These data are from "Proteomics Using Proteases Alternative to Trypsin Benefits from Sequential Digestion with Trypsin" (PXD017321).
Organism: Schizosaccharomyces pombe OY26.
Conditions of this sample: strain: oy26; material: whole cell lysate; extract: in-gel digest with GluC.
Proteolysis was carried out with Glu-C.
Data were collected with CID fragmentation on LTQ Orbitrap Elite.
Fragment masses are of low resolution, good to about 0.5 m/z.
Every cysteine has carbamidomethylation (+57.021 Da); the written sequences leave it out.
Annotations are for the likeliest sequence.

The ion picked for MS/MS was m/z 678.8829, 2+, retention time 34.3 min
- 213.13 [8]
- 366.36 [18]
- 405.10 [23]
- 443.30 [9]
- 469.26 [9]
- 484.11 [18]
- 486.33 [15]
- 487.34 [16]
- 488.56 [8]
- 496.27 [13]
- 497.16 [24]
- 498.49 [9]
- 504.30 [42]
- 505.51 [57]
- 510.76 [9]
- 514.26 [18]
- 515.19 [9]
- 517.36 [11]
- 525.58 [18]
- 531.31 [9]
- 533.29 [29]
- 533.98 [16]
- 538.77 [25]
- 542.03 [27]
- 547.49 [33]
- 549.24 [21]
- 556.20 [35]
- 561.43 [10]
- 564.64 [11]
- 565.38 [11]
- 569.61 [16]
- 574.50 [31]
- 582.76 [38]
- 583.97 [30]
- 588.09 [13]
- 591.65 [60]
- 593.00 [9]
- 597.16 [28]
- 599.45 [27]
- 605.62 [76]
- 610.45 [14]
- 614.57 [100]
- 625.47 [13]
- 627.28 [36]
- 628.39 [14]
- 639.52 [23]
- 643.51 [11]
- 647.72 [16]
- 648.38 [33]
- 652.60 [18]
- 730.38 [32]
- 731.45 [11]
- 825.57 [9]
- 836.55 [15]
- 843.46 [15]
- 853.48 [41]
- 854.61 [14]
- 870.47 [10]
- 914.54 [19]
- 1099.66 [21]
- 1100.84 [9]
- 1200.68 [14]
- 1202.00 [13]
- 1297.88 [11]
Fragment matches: 605.62 b11^2, 505.51 b9^2, 504.30 y4, 853.48 b8, 627.28 b6, 730.38 y6, 599.45 a6, 1099.66 y10, 914.54 y8, 514.26 b5, 836.55 b8-NH3, 486.33 a5, 843.46 y7, 610.45 b6-NH3, 854.61 b8 iso1, 628.39 b6 iso1, 1200.68 y11, 496.27 b5-H2O, 731.45 y6 iso1, 443.30 b4, 1100.84 y10 iso1
Best hit: RTGKALPERTVE
Chance of being right: 0.99
Precursor mass error: -0.6 ppm; Share of listed intensity explained: 37%; Bond coverage: 8 of 11; Source protein: Homoisocitrate dehydrogenase (lys12, O14104); Location: 54-65; Order not fixed by the main ion series: G3-K4, P7-E8, T10-V11